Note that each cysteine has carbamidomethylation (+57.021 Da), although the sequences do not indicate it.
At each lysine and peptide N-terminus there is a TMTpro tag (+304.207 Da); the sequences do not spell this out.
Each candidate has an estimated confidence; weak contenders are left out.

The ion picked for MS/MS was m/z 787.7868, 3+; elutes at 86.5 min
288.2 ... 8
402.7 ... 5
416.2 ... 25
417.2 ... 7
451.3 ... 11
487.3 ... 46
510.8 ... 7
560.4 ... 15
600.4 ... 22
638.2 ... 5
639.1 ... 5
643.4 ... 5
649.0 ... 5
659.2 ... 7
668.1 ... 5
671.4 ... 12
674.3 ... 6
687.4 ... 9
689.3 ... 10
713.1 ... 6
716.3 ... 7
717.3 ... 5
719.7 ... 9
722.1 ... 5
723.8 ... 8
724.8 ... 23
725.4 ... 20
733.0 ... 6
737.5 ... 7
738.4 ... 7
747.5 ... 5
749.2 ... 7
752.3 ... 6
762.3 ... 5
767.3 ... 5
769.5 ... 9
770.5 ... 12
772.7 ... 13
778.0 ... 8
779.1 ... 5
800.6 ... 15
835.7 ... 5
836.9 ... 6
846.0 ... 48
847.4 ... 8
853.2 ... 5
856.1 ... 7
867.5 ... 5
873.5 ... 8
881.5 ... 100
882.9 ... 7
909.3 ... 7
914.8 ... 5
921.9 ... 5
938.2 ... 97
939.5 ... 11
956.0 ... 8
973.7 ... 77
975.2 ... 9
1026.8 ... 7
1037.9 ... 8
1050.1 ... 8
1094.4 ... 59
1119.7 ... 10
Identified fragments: {"y2 +LR": 288.2, "y3 +Q": 416.2, "y4 +A": 487.3, "y5 +L": 600.4, "y7 +EA": 800.6, "y9 +LL": 1026.8, "b6": 873.5, "b8 +FV": 1119.7, "b8^2": 560.4, "b11^2 +SEL": 724.8, "b13^2 +LE": 846.0, "b14^2 +A": 881.5, "b15^2 +L": 938.2, "b16^2 +A": 973.7, "b17^2 +Q": 1037.9, "b18^2 +L": 1094.4, "b4-NH3": 643.4, "b12-H2O^2": 772.7, "y6 or y12^2": 671.4, "y3 M+1": 417.2}
Possible sequences:
* NALGNVFVSELLEALAQLR: highly likely
Mods: only the fixed ones
Chemical formula: C100[13C]7H178N26[15N]2O31
Theoretical neutral mass: 2360.3388 Da
Precursor error: -0.1 ppm
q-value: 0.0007
Organism: Mus musculus
Measured neutral mass: 2360.339 Da

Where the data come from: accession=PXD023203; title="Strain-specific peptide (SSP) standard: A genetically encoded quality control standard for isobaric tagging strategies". In terms of species, the sample is from Mus musculus. Enzyme: trypsin. MS/MS on Orbitrap Eclipse, fragmentation by CID. Fragment tolerance: 0.5 m/z.